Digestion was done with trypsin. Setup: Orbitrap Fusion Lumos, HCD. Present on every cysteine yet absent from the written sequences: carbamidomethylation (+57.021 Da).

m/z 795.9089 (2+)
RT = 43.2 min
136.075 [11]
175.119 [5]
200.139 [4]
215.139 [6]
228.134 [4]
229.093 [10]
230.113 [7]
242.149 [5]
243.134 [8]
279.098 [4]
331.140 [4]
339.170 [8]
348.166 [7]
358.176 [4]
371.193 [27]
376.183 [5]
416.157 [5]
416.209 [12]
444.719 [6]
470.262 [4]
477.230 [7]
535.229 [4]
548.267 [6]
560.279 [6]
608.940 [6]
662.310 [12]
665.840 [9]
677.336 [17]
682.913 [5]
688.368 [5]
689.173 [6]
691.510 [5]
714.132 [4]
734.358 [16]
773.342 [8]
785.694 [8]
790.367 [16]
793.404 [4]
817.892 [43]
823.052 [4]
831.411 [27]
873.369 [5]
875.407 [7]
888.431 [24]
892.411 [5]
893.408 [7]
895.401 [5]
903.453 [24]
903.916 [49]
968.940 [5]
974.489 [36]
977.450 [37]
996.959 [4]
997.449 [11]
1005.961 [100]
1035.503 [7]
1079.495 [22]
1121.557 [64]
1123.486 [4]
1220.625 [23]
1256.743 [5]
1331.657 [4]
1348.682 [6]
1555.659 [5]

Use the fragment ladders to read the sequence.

The 2+ precursor at m/z 795.9089 corresponds to a neutral mass of 1589.803 Da.

y fragments, read from the C-terminus, starting with one water and one proton (19.018):
y ion 376.183: +357.165 = a stretch of undetermined residues
y ion 477.230: +101.047 = T
y ion 548.267: +71.037 = A
y ion 662.310: +114.043 = N
y ion 790.367: +128.057 = Q
y ion 903.453: +113.086 = L/I
y ion 974.489: +71.036 = A
y ion 1121.557: +147.068 = F
y ion 1220.625: +99.068 = V
y ion 1348.682: +128.057 = Q
Final y -> MH+: 242.13 = tentatively E + L/I, or K + N, order unknown

Series: b; read from: N-terminus; start: a proton (1.007):
b2 243.134: +242.127 = tentatively E + L/I, or K + N, order unknown
b3 371.193: +128.059 = Q
b4 470.262: +99.069 = V
b6 688.368: +218.106 = tentatively A + F, order unknown

The steps fix [242.127 Da]QVFALQNAT[357.165 Da], where a mass stands for residues that they leave open. I and L are not distinguished.

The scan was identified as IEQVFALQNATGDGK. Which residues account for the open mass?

The gap of 242.127 is IE, calculated 242.127.
The gap of 357.165 is GDGK, calculated 357.165.
Whole peptide: calculated 1589.805 Da, measured 1589.803.

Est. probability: 99%
Fragment ions: y4 = 376.183; y5 = 477.230; y6 = 548.267; y7 = 662.310; y8 = 790.367; y9 = 903.453; y10 = 974.489; y11 = 1121.557; y12 = 1220.625; y13 = 1348.682; b2 = 243.134; b3 = 371.193; b4 = 470.262; b6 = 688.368; y4-H2O = 358.176; y8-NH3 = 773.342; y13-NH3 = 1331.657; y13-H2O++ = 665.840; a2 = 215.139; int. ATG = 230.113